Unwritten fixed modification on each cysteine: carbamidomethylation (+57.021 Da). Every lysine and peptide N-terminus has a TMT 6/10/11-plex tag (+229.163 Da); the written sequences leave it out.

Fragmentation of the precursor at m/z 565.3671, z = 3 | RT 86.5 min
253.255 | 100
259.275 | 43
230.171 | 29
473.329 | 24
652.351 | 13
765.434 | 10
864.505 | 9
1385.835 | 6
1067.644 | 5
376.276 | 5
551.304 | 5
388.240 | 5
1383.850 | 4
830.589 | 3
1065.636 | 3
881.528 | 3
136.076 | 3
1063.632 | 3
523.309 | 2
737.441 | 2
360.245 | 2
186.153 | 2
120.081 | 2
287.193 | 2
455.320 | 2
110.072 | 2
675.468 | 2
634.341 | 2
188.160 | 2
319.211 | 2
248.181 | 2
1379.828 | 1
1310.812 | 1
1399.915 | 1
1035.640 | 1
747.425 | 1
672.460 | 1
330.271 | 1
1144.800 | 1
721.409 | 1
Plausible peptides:
* GTYTLVKPK, probability 99%
Modifications: only the fixed ones | Calculated mass: 1693.0747 Da | Share of listed intensity explained: 39% | Observed mass: 1693.079 Da
Assignments: [(376.28, "y(1)"), (473.33, "y(2)"), (830.59, "y(3)"), (287.19, "b(1)"), (388.24, "b(2)"), (551.30, "b(3)"), (652.35, "b(4)"), (765.43, "b(5)"), (864.51, "b(6)"), (455.32, "y(2)-H2O"), (634.34, "b(4)-H2O"), (747.43, "b(5)-H2O"), (360.25, "a(2)"), (523.31, "a(3)"), (737.44, "a(5)"), (136.08, "immonium Y"), (230.17, "intact tag")]

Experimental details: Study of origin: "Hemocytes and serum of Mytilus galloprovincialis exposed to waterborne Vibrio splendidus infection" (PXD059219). Sample from Mytilus galloprovincialis. Conditions of this sample: run type: fraction series; material: hemocytes; tmt mix: 5 control and 5 Vibrio splendidus infected pools; fraction: high pH fraction 8. Digestion: trypsin. Instrument of acquisition: LTQ Orbitrap Elite.